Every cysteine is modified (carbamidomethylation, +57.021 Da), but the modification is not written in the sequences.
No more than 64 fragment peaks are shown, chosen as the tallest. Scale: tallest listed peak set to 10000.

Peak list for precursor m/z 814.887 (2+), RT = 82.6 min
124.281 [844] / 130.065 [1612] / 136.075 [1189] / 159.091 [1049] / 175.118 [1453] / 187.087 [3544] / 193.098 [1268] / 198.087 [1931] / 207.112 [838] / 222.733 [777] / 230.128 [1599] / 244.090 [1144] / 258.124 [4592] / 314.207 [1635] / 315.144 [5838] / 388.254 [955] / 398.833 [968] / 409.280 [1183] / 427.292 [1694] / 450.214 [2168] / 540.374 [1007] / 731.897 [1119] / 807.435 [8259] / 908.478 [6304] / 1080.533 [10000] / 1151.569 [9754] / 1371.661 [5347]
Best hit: AWGYAGDTPTTGIYR (99%)
Modifications: none
Elemental formula: C74H105N19O23
Share of listed intensity explained: 72%
Cleavages seen: 7 of 14
Ions assigned: {"y1": 175.118, "y7": 807.435, "y8": 908.478, "y10": 1080.533, "y11": 1151.569, "y13": 1371.661, "b2": 258.124, "b3": 315.144, "a2": 230.128, "AGD internal": 244.090, "imm Y": 136.075, "imm W": 159.091}

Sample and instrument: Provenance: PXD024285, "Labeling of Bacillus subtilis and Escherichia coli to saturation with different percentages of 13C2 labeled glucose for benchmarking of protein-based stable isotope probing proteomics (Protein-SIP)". Organisms in this study: Escherichia coli and Bacillus subtilis subsp. subtilis 6051-HGW. Benchmark for protein-based stable isotope probing: Escherichia coli and Bacillus subtilis pure cultures were grown to saturation labeling with glucose in which 0 to 10% was replaced by single-carbon labeled 13C2 glucose (eight levels, triplicate cultures). Proteomes were measured to test algorithms estimating 13C content of peptides. Digestion was done with trypsin. Spectra were acquired by HCD fragmentation; the instrument was Q Exactive Plus.